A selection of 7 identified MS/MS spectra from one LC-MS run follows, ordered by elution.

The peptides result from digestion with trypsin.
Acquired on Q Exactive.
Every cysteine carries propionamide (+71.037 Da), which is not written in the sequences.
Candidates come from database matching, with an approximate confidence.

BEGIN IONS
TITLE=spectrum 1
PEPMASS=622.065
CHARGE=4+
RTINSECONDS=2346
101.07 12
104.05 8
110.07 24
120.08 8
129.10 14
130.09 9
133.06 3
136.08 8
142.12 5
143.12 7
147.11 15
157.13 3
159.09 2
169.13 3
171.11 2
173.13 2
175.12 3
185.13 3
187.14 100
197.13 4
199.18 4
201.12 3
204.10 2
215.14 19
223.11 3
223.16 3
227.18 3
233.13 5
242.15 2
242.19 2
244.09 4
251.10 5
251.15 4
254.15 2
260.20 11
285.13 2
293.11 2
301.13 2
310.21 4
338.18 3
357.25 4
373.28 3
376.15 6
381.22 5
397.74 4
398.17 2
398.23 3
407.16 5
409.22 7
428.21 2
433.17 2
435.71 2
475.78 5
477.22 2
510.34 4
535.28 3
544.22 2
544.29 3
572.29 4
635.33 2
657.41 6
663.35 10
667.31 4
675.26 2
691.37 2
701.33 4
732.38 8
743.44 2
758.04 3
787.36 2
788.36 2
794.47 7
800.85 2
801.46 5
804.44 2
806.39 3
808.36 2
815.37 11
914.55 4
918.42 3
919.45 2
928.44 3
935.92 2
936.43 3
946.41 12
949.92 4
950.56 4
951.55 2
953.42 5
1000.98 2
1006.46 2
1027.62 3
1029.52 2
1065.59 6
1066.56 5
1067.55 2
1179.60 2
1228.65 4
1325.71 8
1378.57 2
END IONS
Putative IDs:
1. TLASLHYENMPYDGVHFHILK - 99%
Peak assignments: 104.05 [immonium M], 110.07 [immonium H], 120.08 [immonium F], 129.10 [y(1)-18], 130.09 [y(1)-17], 136.08 [immonium Y], 147.11 [y(1)], 157.13 [internal-LA-28], 173.13 [internal-SL-28], 185.13 [internal-LA], 187.14 [y(3)^2+], 197.13 [b(2)-18], 199.18 [internal-IL-28], 201.12 [internal-SL], 215.14 [b(2)], 223.16 [internal-LH-28], 227.18 [internal-IL], 242.19 [y(2)-18], 244.09 [internal-EN], 251.15 [internal-LH], 260.20 [y(2)], 285.13 [internal-HF], 293.11 [internal-YE], 301.13 [internal-HY], 338.18 [internal-SLH], 373.28 [y(3)], 376.15 [internal-PYD], 397.74 [y(6)^2+], 407.16 [internal-YEN], 409.22 [internal-ASLH], 433.17 [internal-PYDG], 475.78 [y(8)^2+], 510.34 [y(4)], 535.28 [internal-HFHI], 544.22 [internal-HYEN], 657.41 [y(5)], 663.35 [y(11)^2+], 794.47 [y(6)], 950.56 [y(8)], 1065.59 [y(9)], 1228.65 [y(10)], 1325.71 [y(11)]

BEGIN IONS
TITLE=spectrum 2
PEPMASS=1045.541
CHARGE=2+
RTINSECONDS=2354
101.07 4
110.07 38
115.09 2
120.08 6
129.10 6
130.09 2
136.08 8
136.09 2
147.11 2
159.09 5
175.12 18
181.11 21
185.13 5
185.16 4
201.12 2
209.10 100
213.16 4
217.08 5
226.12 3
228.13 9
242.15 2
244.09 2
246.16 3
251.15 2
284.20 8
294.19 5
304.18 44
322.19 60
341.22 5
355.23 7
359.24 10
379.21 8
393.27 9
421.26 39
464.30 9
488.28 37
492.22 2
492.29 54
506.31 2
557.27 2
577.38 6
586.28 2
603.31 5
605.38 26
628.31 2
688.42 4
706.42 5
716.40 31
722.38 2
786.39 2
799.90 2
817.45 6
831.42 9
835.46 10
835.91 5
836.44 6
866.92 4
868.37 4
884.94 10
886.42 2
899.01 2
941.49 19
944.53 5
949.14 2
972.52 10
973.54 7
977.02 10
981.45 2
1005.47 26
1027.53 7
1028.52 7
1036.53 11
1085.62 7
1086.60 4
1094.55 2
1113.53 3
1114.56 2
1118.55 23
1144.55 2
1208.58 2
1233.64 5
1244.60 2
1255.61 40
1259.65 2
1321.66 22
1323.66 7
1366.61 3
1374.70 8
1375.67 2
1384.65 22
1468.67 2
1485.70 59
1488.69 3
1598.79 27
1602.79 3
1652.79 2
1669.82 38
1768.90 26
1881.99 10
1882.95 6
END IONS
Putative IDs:
1. HAIVAITEHICDIDELAR - 99%
Peak assignments: 110.07 [immonium H], 175.12 [y(1)], 181.11 [a(2)], 185.13 [internal-AI], 185.16 [internal-IV-28], 209.10 [b(2)], 213.16 [internal-IV], 246.16 [y(2)], 251.15 [internal-HI], 284.20 [internal-AIV], 294.19 [a(3)], 304.18 [b(3)-18], 322.19 [b(3)], 355.23 [internal-AIVA], 359.24 [y(3)], 421.26 [b(4)], 464.30 [a(5)], 488.28 [y(4)], 492.29 [b(5)], 577.38 [a(6)], 586.28 [y(5)-17], 603.31 [y(5)], 605.38 [b(6)], 628.31 [y(10)^2+], 688.42 [b(7)-18], 706.42 [b(7)], 716.40 [y(6)], 799.90 [y(13)^2+], 817.45 [b(8)-18], 831.42 [y(7)], 835.46 [b(8)], 884.94 [y(15)^2+], 941.49 [y(16)^2+], 944.53 [a(9)], 972.52 [b(9)], 1005.47 [y(8)], 1036.53 [precursor-18^2+], 1085.62 [b(10)], 1118.55 [y(9)], 1255.61 [y(10)], 1259.65 [b(11)], 1374.70 [b(12)], 1384.65 [y(11)], 1468.67 [y(12)-17], 1485.70 [y(12)], 1598.79 [y(13)], 1602.79 [b(14)], 1652.79 [y(14)-17], 1669.82 [y(14)], 1768.90 [y(15)], 1881.99 [y(16)]

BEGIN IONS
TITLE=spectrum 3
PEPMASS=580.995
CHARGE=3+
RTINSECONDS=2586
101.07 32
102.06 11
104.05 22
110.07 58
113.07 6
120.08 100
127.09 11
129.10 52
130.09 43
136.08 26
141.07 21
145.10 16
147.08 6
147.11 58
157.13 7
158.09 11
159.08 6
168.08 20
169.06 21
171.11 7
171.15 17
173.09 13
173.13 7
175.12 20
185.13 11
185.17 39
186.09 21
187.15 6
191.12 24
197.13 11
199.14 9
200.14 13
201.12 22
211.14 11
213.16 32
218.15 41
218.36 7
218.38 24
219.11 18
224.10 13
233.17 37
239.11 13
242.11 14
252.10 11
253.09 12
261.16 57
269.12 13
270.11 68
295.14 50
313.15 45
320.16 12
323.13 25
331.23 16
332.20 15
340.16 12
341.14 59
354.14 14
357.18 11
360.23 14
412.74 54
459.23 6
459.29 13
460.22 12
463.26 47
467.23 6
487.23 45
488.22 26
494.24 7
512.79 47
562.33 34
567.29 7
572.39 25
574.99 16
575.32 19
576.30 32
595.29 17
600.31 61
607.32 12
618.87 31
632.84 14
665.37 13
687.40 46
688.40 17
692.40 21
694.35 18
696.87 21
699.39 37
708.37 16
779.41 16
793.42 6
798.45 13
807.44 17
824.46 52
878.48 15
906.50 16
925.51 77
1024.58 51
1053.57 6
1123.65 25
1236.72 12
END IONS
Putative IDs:
1. QGTAFLVVTHDLQLAK - 99%
Peak assignments: 101.07 [a(1)], 110.07 [immonium H], 120.08 [immonium F], 129.10 [y(1)-18], 130.09 [y(1)-17], 141.07 [internal-GT-18], 145.10 [internal-TA-28], 147.11 [y(1)], 157.13 [internal-LA-28], 158.09 [a(2)], 159.08 [internal-GT], 168.08 [b(2)-18], 169.06 [b(2)-17], 171.15 [internal-VV-28], 173.09 [internal-TA], 185.13 [internal-LA], 185.17 [internal-LV-28], 186.09 [b(2)], 191.12 [internal-AF-28], 199.14 [internal-VV], 200.14 [y(2)-18], 201.12 [y(2)-17], 213.16 [internal-LV], 218.15 [y(2)], 219.11 [internal-AF], 233.17 [internal-FL-28], 239.11 [internal-TH], 253.09 [internal-HD], 261.16 [internal-FL], 269.12 [b(3)-18], 270.11 [b(3)-17], 320.16 [internal-TAF], 331.23 [y(3)], 332.20 [internal-AFL], 340.16 [b(4)-18], 341.14 [b(4)-17], 354.14 [internal-THD], 357.18 [internal-DLQ], 360.23 [internal-FLV], 412.74 [y(7)^2+], 459.29 [y(4)], 463.26 [y(8)^2+], 467.23 [internal-THDL], 487.23 [b(5)-18], 488.22 [b(5)-17], 494.24 [internal-HDLQ], 512.79 [y(9)^2+], 562.33 [y(10)^2+], 574.99 [precursor-18^3+], 575.32 [precursor-17^3+], 576.30 [b(11)-18^2+], 600.31 [b(6)-18], 618.87 [y(11)^2+], 632.84 [b(12)-18^2+], 687.40 [y(6)], 692.40 [y(12)^2+], 696.87 [b(13)-18^2+], 699.39 [b(7)-18], 798.45 [b(8)-18], 807.44 [y(7)-17], 824.46 [y(7)], 925.51 [y(8)], 1024.58 [y(9)], 1123.65 [y(10)], 1236.72 [y(11)]

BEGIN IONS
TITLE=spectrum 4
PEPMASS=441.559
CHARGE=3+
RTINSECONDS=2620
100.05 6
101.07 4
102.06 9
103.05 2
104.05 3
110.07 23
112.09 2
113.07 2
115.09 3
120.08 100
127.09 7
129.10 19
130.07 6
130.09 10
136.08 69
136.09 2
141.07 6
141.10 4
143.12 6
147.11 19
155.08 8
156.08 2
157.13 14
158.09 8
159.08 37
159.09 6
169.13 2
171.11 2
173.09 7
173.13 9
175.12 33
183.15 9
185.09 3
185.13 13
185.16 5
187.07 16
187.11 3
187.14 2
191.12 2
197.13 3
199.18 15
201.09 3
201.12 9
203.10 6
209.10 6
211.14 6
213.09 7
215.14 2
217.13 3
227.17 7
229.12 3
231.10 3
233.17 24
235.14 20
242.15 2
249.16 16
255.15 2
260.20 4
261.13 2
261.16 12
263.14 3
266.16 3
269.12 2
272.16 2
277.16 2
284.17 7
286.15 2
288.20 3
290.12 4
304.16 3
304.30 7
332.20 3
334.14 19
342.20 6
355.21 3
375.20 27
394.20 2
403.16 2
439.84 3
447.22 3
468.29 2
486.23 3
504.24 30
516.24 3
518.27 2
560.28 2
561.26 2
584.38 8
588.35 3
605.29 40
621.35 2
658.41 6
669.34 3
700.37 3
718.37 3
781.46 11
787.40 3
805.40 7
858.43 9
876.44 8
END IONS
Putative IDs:
1. DAFLASLTEAER - 99%
Peak assignments: 102.06 [immonium E], 112.09 [immonium R-17], 120.08 [immonium F], 157.13 [internal-LA-28], 158.09 [y(1)-17], 159.08 [a(2)], 173.09 [internal-EA-28], 173.13 [internal-SL-28], 175.12 [y(1)], 185.13 [internal-LA], 187.07 [b(2)], 187.14 [internal-LT-28], 197.13 [internal-LT-18], 201.09 [internal-EA], 201.12 [internal-SL], 203.10 [internal-TE-28], 213.09 [internal-TE-18], 215.14 [internal-LT], 231.10 [internal-TE], 233.17 [internal-FL-28], 261.16 [internal-FL], 272.16 [internal-LAS], 286.15 [y(2)-18], 304.16 [y(2)], 332.20 [internal-AFL], 334.14 [b(3)], 375.20 [y(3)], 394.20 [y(7)-18^2+], 447.22 [b(4)], 486.23 [y(4)-18], 504.24 [y(4)], 518.27 [b(5)], 560.28 [y(10)-17^2+], 605.29 [b(6)], 700.37 [b(7)-18], 718.37 [b(7)], 787.40 [y(7)-18], 805.40 [y(7)], 858.43 [y(8)-18], 876.44 [y(8)]

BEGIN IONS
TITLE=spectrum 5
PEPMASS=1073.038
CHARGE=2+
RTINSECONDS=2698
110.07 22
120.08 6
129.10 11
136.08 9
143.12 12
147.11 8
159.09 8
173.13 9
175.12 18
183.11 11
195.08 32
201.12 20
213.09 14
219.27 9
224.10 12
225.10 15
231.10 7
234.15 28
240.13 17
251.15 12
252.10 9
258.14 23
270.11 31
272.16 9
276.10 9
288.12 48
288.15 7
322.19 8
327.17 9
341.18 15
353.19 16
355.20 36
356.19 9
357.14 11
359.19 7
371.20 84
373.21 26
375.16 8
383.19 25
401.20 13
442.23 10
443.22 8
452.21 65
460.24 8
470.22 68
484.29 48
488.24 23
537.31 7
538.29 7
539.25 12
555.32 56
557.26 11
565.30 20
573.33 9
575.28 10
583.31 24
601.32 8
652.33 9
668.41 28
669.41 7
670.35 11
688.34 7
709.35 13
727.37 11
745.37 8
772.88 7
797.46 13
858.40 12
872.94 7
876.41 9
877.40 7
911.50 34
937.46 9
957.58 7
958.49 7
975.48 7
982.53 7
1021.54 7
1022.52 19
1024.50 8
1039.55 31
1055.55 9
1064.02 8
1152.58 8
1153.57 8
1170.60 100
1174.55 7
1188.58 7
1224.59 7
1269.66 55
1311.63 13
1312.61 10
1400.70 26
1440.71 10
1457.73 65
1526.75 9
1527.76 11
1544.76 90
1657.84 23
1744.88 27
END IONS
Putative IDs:
1. ETGLSLSGMVMQNELALHSK - 99%
Peak assignments: 110.07 [immonium H], 129.10 [y(1)-18], 147.11 [y(1)], 173.13 [internal-LS-28], 183.11 [internal-LS-18], 201.12 [internal-LS], 213.09 [b(2)-18], 225.10 [internal-HS], 231.10 [b(2)], 234.15 [y(2)], 240.13 [internal-GLS-18], 251.15 [internal-LH], 258.14 [internal-GLS], 270.11 [b(3)-18], 272.16 [internal-TGL], 276.10 [internal-SGM], 288.12 [b(3)], 288.15 [internal-SLS], 322.19 [internal-ALH], 359.19 [internal-TGLS], 371.20 [y(3)], 383.19 [b(4)-18], 460.24 [a(5)], 470.22 [b(5)-18], 484.29 [y(4)], 488.24 [b(5)], 537.31 [y(5)-18], 538.29 [y(5)-17], 555.32 [y(5)], 573.33 [a(6)], 583.31 [b(6)-18], 601.32 [b(6)], 668.41 [y(6)], 670.35 [b(7)-18], 727.37 [b(8)-18], 745.37 [b(8)], 772.88 [y(14)^2+], 797.46 [y(7)], 858.40 [b(9)-18], 872.94 [y(16)^2+], 876.41 [b(9)], 911.50 [y(8)], 975.48 [b(10)], 1021.54 [y(9)-18], 1022.52 [y(9)-17], 1039.55 [y(9)], 1064.02 [precursor-18^2+], 1152.58 [y(10)-18], 1153.57 [y(10)-17], 1170.60 [y(10)], 1269.66 [y(11)], 1400.70 [y(12)], 1440.71 [y(13)-17], 1457.73 [y(13)], 1526.75 [y(14)-18], 1527.76 [y(14)-18 isotope], 1544.76 [y(14)], 1657.84 [y(15)], 1744.88 [y(16)]

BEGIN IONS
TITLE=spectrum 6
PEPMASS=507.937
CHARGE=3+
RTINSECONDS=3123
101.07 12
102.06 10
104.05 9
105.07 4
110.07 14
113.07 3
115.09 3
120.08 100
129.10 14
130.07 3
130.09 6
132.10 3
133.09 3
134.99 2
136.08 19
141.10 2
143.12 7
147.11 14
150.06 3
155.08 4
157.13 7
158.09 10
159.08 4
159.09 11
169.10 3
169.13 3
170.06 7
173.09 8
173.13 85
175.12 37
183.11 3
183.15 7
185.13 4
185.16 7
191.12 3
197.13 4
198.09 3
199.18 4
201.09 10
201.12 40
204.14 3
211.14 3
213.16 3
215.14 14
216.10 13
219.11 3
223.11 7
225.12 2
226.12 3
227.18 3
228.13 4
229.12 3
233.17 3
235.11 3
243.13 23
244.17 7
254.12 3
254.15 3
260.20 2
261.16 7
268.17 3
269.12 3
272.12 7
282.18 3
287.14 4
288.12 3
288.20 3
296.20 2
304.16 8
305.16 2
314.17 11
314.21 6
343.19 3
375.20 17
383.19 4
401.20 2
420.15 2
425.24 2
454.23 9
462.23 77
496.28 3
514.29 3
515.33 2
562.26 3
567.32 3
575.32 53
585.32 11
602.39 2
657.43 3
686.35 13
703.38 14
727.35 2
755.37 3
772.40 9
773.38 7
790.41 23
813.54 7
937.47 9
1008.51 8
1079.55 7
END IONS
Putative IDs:
1. SLIEAAFSQLSAER - 99%
Peak assignments: 101.07 [immonium Q], 102.06 [immonium E], 120.08 [immonium F], 158.09 [y(1)-17], 159.08 [internal-SA], 173.09 [internal-EA-28], 173.13 [a(2)], 175.12 [y(1)], 183.11 [b(2)-18], 191.12 [internal-AF-28], 198.09 [internal-SQ-18], 199.18 [internal-LI-28], 201.09 [internal-EA], 201.12 [b(2)], 215.14 [internal-IE-28], 216.10 [internal-SQ], 219.11 [internal-AF], 223.11 [y(4)-17^2+], 225.12 [internal-IE-18], 227.18 [internal-LI], 235.11 [internal-FS], 243.13 [internal-IE], 254.12 [internal-EAA-18], 272.12 [internal-EAA], 287.14 [y(2)-17], 288.12 [internal-SAE], 296.20 [b(3)-18], 304.16 [y(2)], 314.17 [internal-IEA], 314.21 [b(3)], 343.19 [y(6)-18^2+], 375.20 [y(3)], 401.20 [internal-LSAE], 425.24 [b(4)-18], 462.23 [y(4)], 496.28 [b(5)-18], 514.29 [b(5)], 567.32 [b(6)-18], 575.32 [y(5)], 585.32 [b(6)], 686.35 [y(6)-17], 703.38 [y(6)], 772.40 [y(7)-18], 773.38 [y(7)-17], 790.41 [y(7)], 937.47 [y(8)], 1008.51 [y(9)], 1079.55 [y(10)]

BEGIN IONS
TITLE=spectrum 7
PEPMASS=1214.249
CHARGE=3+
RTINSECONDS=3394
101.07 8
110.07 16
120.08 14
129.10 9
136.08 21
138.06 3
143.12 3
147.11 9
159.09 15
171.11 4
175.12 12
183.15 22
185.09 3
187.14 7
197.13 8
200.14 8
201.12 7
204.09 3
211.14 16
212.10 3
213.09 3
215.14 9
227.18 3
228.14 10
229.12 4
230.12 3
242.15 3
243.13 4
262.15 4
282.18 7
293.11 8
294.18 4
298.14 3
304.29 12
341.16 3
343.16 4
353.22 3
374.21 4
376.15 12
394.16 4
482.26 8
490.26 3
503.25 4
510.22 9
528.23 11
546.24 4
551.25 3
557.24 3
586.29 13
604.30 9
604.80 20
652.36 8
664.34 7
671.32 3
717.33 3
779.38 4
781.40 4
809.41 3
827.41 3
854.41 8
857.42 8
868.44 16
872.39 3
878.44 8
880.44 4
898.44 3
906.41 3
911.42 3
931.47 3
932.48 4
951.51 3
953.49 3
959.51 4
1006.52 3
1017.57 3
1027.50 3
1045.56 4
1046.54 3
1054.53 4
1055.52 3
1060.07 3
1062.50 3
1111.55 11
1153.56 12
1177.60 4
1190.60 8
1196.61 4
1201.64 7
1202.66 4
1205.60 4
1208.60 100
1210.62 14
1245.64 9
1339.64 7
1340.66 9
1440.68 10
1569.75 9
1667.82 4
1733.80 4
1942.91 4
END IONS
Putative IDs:
1. EVDTTPLAAEGWEGIEPIYETMPGWSETTFGVK - 90%
Peak assignments: 120.08 [immonium F], 129.10 [y(1)-18], 136.08 [immonium Y], 143.12 [internal-GI-28], 147.11 [y(1)], 159.09 [immonium W], 171.11 [internal-GI], 183.15 [internal-PL-28], 201.12 [a(2)], 211.14 [internal-PL], 215.14 [internal-IE-28], 229.12 [b(2)], 243.13 [internal-IE], 282.18 [internal-PLA], 293.11 [internal-YE], 353.22 [internal-PLAA], 374.21 [internal-PIY], 376.15 [internal-YET-18], 394.16 [internal-YET], 482.26 [internal-PLAAE], 503.25 [internal-EPIY], 528.23 [b(5)-18], 546.24 [b(5)], 557.24 [internal-PGWSE], 604.30 [internal-PIYET], 604.80 [y(11)^2+], 652.36 [y(6)], 781.40 [y(7)], 809.41 [b(8)-18], 827.41 [b(8)], 868.44 [y(8)], 880.44 [b(9)-18], 898.44 [b(9)], 1027.50 [b(10)], 1054.53 [y(9)], 1111.55 [y(10)], 1190.60 [y(11)-18], 1208.60 [y(11)], 1339.64 [y(12)], 1440.68 [y(13)], 1569.75 [b(15)], 1942.91 [y(17)]